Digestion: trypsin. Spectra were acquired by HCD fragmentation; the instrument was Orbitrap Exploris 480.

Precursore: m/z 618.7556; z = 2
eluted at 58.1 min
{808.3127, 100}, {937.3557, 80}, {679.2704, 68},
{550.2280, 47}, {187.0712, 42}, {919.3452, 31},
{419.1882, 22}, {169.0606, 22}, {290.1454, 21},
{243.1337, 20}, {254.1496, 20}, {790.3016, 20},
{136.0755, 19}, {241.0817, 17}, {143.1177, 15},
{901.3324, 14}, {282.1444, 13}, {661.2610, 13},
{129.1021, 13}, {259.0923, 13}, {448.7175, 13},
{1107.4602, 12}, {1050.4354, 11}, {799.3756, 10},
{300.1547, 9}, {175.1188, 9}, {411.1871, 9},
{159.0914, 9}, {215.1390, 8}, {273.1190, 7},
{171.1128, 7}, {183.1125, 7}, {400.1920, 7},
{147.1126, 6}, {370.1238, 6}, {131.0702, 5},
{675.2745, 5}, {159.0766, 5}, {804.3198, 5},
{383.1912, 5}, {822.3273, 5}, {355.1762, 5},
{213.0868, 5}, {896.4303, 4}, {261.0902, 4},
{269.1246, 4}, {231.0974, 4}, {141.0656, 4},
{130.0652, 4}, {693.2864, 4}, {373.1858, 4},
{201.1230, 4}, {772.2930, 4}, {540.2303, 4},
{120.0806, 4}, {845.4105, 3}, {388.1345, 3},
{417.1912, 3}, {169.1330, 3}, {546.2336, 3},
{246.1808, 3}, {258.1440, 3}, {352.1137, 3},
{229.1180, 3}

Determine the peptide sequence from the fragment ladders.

Precursor (2+) at m/z 618.7556: neutral mass 1235.497 Da.

y series from the C-terminal end, starting value H2O + H+ (19.018):
y2 290.1454: +271.1276 = a gap (could be D + R, in either order)
y3 419.1882: +129.0428 = E
y4 550.2280: +131.0398 = M
y5 679.2704: +129.0424 = E
y6 808.3127: +129.0423 = E
y7 937.3557: +129.0430 = E
y8 1050.4354: +113.0797 = L/I
y9 1107.4602: +57.0248 = G
How far from the last y ion to MH+? 129.04 = E

b ions, from the N-terminus, starting at a proton (1.007):
b? 187.0712: +186.0639 = a gap (could be W, or A + D, or E + G, in either order)
b? 300.1547: +113.0835 = L/I

Reading, N- to C-terminus: EGLEEEME<271.1276> (unresolved stretches are given as masses). L stands for leucine or isoleucine, which have the same mass.

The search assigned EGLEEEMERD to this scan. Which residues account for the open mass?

RD weighs 271.128, for the gap of 271.1276.
Peptide mass: 1235.498 Da (calculated).

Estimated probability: 0.99
Peak annotations: 290.1454 y2 +RD, 419.1882 y3 +E, 550.2280 y4 +M, 679.2704 y5 +E, 808.3127 y6 +E, 937.3557 y7 +E, 1050.4354 y8 +L, 1107.4602 y9 +G, 187.0712 b2 +EG, 300.1547 b3 +L, 273.1190 y2-NH3, 661.2610 y5-H2O, 790.3016 y6-H2O, 919.3452 y7-H2O, 169.0606 b2-H2O, 282.1444 b3-H2O, 411.1871 b4-H2O, 540.2303 b5-H2O, 159.0766 a2, 143.1177 GL-CO internal, 171.1128 GL internal, 215.1390 LE-CO internal, 231.0974 EE-CO internal, 241.0817 EE-H2O internal, 243.1337 LE internal, 259.0923 EE internal, 261.0902 EM internal, 370.1238 EEE-H2O internal, 388.1345 EEE internal, 417.1912 MER internal, 546.2336 EMER internal